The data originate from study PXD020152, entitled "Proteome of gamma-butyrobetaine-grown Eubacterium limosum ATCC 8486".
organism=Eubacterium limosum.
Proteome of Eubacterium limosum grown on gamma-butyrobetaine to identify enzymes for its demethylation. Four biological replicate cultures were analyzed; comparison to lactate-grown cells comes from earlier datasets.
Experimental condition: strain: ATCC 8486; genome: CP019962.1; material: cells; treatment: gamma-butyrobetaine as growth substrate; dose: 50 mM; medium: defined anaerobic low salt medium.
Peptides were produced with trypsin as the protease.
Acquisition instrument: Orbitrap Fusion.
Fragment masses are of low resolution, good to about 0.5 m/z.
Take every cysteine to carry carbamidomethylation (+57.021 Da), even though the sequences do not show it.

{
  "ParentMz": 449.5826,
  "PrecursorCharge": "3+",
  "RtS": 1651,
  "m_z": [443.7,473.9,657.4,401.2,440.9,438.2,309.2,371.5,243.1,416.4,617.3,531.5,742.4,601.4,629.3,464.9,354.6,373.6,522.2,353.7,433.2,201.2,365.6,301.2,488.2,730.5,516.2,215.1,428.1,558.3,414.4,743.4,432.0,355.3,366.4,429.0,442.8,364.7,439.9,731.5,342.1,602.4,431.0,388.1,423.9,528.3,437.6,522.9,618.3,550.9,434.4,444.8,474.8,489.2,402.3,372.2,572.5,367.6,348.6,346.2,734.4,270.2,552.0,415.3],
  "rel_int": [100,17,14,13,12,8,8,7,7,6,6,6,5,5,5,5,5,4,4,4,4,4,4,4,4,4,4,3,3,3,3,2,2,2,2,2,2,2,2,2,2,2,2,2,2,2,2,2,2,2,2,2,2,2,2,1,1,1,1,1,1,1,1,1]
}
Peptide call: KVFLLETDPER (99%)
Formula: C61H99N15O19; Mass error: +1.3 ppm; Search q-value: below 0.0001; Neutral mass: 1345.726 Da
Peaks accounted for:
y3: 401.2
y4: 516.2
y5: 617.3
y5^2: 309.2
y6^2: 373.6
b4: 488.2
b5: 601.4
b6: 730.5
b7^2: 416.4
b8^2: 473.9
p-H2O^3: 443.7
y3 iso1: 402.3
b4 iso1: 489.2
b5 iso1: 602.4
y5 iso1: 618.3
b6 iso1: 731.5